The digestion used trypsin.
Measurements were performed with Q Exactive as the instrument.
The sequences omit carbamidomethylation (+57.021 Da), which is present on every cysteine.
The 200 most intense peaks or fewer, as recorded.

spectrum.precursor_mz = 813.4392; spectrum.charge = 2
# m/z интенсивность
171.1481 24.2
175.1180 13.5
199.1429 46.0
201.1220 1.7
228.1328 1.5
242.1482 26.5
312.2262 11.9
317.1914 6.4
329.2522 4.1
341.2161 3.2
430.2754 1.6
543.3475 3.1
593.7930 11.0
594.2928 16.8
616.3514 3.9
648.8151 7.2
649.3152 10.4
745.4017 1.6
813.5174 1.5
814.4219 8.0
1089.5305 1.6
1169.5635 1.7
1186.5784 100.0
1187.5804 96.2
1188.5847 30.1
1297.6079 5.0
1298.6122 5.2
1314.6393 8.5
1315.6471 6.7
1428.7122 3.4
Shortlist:
1. VVIQPTNEEWIAAR [99%]
Theoretical neutral mass: 1624.8573 Da
Mass error: +4.0 ppm
Share of listed intensity explained: 91%
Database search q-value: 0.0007
Measured neutral mass: 1624.864 Da
Interpreted peaks: 1186.5784 = y10, 1187.5804 = y10 13C, 199.1429 = b2, 1188.5847 = y10 13C2, 242.1482 = internal IQ, 171.1481 = a2, 175.1180 = y1, 312.2262 = b3, 593.7930 = y10^2, 649.3152 = y11-NH3^2, 1314.6393 = y11, 648.8151 = y11-H2O^2, 1315.6471 = y11 13C, 317.1914 = y3, 1298.6122 = y11-NH3 13C, 1297.6079 = y11-NH3, 616.3514 = y5, 341.2161 = internal VIQ, 430.2754 = y4, 1089.5305 = y9, 745.4017 = y6